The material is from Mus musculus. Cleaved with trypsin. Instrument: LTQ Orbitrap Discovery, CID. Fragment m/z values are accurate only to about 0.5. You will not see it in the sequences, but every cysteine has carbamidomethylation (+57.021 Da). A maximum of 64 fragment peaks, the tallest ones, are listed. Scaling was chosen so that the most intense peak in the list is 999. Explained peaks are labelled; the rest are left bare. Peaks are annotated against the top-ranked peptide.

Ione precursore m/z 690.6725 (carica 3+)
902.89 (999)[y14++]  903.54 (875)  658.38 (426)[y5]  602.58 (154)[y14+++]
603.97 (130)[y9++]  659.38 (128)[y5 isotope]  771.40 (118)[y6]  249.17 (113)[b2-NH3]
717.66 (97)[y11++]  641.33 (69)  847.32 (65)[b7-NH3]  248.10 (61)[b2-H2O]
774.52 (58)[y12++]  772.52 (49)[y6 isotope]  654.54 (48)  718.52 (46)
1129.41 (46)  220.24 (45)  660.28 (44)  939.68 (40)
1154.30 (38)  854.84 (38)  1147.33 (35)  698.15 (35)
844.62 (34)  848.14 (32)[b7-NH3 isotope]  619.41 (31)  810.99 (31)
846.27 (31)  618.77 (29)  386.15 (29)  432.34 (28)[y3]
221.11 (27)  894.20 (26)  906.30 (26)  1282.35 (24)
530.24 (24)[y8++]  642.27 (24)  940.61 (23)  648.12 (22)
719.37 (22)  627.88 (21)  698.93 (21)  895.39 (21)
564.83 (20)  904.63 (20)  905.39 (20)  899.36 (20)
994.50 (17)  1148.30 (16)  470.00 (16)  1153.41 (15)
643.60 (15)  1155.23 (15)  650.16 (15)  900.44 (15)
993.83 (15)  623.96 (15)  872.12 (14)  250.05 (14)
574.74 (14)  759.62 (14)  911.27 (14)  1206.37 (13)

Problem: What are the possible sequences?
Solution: QHPCLVEFCKLPEQER, secure, 99%

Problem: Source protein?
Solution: Ryanodine receptor 2 (Ryr2, E9Q401), residues 914 to 929.